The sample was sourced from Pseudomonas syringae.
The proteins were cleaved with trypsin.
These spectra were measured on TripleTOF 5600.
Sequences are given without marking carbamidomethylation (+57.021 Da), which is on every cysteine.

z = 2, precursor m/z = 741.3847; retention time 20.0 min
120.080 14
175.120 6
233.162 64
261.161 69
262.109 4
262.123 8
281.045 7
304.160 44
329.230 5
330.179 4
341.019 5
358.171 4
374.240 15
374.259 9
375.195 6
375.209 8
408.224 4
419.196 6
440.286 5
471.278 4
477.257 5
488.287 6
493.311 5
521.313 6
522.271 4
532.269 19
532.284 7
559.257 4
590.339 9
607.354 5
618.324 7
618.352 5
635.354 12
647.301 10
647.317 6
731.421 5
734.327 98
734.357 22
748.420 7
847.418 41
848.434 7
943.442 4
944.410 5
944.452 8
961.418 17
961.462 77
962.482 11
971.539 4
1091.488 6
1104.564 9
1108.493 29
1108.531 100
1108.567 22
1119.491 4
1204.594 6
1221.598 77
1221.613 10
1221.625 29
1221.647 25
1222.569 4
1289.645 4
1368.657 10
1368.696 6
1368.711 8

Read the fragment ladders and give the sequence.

Precursor m/z = 741.3847, charge = 2+, neutral mass = 1480.755 Da.

y ladder as read from the C-terminus, with water plus a proton (19.018) as the base:
y1 175.120: +156.102 = R
y2 304.160: +129.040 = E
y3 419.196: +115.036 = D
y4 532.269: +113.073 = L/I
y5 647.301: +115.032 = D
y6 734.327: +87.026 = S
y7 847.418: +113.091 = L/I
y8 961.462: +114.044 = N
y9 1108.531: +147.069 = F
y10 1221.613: +113.082 = L/I
y11 1368.696: +147.083 = F
Delta mass, final y ion to intact peptide (MH+): 113.07 = L/I

b series, N-terminal end first, starting from the mass of a proton (1.007):
b2 261.161: +260.154 = a gap, perhaps F + L/I
b3 374.240: +113.079 = L/I
b4 521.313: +147.073 = F
b5 635.354: +114.041 = N

The spectrum matches IFLFNLSDLDER, whose calculated mass is 1480.756 Da. These steps cannot tell L from I.

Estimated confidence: 0.99
Assignments:
y9: 1108.531
y6: 734.327
y8: 961.462
b2: 261.161
a2: 233.162
y2: 304.160
y7: 847.418
y4: 532.269
b3: 374.240
Imm-F: 120.080
b5: 635.354
y5: 647.301
y10: 1221.613
b5-17: 618.324
y3: 419.196
int(LFNL): 488.287
y11: 1368.696
y9-17: 1091.488
y10-17: 1204.594
y1: 175.120
b4: 521.313
b6-17: 731.421
int(FLFN): 522.271
y8-18: 943.442
b11-18: 1289.645